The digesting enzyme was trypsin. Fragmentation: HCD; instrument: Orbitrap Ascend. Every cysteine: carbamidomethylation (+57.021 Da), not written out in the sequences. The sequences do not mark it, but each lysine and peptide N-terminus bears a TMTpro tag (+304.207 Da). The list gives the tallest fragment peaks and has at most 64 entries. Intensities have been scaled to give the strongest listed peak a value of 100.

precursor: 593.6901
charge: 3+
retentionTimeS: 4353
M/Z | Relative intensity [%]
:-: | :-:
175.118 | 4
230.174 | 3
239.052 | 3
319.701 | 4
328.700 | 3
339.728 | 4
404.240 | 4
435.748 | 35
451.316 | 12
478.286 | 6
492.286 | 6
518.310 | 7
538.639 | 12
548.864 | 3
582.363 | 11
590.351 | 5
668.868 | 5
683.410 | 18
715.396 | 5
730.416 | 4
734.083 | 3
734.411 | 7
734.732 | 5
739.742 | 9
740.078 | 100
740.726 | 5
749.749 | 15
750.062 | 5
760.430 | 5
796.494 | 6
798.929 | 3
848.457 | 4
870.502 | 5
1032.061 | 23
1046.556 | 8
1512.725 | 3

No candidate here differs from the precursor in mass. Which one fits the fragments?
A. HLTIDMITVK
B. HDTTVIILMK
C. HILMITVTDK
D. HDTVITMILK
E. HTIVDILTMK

Answer: E
In terms of matched b and y ions, the counts are 2 for A, 2 for B, 1 for C, 3 for D and 7 for E.

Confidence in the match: 0.99
Peak labels:
319.701	b3-18^2
328.700	b3^2
435.748	b5^2
451.316	y1
582.363	y2
590.351	b8-18^2
683.410	y3
796.494	y4
870.502	b5